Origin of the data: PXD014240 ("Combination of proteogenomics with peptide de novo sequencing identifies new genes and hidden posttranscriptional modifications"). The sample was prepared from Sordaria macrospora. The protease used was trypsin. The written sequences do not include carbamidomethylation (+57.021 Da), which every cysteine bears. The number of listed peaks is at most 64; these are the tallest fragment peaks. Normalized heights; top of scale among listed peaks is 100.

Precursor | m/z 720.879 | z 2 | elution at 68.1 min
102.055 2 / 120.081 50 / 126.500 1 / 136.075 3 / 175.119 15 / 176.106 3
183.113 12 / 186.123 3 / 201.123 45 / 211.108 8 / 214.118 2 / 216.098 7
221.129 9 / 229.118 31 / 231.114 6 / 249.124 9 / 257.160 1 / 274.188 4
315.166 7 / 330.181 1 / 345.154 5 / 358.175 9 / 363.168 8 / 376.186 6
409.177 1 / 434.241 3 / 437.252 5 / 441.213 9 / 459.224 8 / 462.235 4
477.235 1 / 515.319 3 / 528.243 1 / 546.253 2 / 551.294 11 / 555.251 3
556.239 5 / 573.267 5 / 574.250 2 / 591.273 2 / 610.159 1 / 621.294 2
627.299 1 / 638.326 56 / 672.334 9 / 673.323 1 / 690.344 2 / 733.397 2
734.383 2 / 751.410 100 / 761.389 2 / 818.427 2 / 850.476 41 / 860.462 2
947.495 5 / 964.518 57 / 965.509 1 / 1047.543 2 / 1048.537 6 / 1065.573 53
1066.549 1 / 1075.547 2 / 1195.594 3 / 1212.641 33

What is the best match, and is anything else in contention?
EVFTNVLSNYVR
Confidence: 99%

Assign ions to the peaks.
y6+ 751.410 | y8+ 964.518 | y5+ 638.326 | y9+ 1065.573 | imm. F 120.081 | a2+ 201.123 | y7+ 850.476 | y10+ 1212.641 | b2+ 229.118 | y1+ 175.119 | y4+ 551.294 | int(FT) 249.124 | int(FT-CO) 221.129 | b6-H2O+ 672.334 | b3-H2O+ 358.175 | int(FTN) 363.168 | b2-H2O+ 211.108 | b4-H2O+ 459.224 | int(TN) 216.098 | int(TNV) 315.166 | b3+ 376.186 | int(FT-H2O) 231.114 | y9-NH3+ 1048.537 | y8-NH3+ 947.495 | int(FTN-H2O) 345.154 | b5-H2O+ 573.267 | y3+ 437.252 | y2+ 274.188 | int(VFTN) 462.235 | int(NV-CO) 186.123 | imm. Y 136.075 | b5+ 591.273 | b6+ 690.344 | y5-NH3+ 621.294 | int(NV) 214.118 | y6-NH3+ 734.383 | y6-H2O+ 733.397 | a1+ 102.055 | b5-NH3+ 574.250 | b6-NH3+ 673.323 | b4+ 477.235 | y2-NH3+ 257.160